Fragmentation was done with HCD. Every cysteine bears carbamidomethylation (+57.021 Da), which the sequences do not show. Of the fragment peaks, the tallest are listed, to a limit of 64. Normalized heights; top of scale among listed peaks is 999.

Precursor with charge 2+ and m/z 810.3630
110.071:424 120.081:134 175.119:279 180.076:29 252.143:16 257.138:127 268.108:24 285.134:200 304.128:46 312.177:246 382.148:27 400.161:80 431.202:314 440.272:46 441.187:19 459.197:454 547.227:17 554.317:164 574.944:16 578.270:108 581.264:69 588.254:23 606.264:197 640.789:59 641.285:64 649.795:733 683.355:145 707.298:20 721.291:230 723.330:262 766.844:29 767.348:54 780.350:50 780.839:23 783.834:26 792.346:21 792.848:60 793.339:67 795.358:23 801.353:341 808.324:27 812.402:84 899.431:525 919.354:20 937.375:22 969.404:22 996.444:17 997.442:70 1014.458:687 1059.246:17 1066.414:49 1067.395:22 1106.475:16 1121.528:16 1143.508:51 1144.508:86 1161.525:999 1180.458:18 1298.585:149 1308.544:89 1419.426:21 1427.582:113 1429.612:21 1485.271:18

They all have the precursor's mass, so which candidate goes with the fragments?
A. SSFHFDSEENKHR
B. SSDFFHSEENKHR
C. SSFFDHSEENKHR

Chosen: A (SSFHFDSEENKHR). b and y ions with a match: 22 for A, 15 for B and 17 for C.

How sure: 99%
Assignments: y9 at 1161.525; y10 2+ at 649.795; y8 at 1014.458; y7 at 899.431; b4 at 459.197; immonium H at 110.071; parent-H2O 2+ at 801.353; a4 at 431.202; y1 at 175.119; y11 2+ at 723.330; y2 at 312.177; b6 at 721.291; int. FH at 285.134; b5 at 606.264; y4 at 554.317; y10 at 1298.585; y5 at 683.355; immonium F at 120.081; int. FH-CO at 257.138; b12-H2O at 1427.582; a5 at 578.270; b11 at 1308.544; y9-NH3 at 1144.508; y6 at 812.402; int. HFD at 400.161; y8-NH3 at 997.442; y9 2+ at 581.264; y10-NH3 2+ at 641.285; y10-H2O 2+ at 640.789; y12 2+ M+1 at 767.348; y9-H2O at 1143.508; b9 at 1066.414; y3 at 440.272; b3-H2O at 304.128; y12 2+ at 766.844; b7 at 808.324; b5-H2O at 588.254; b8 at 937.375; b8-H2O at 919.354; b4-H2O at 441.187; b10 at 1180.458; y8-H2O at 996.444; int. FHFD at 547.227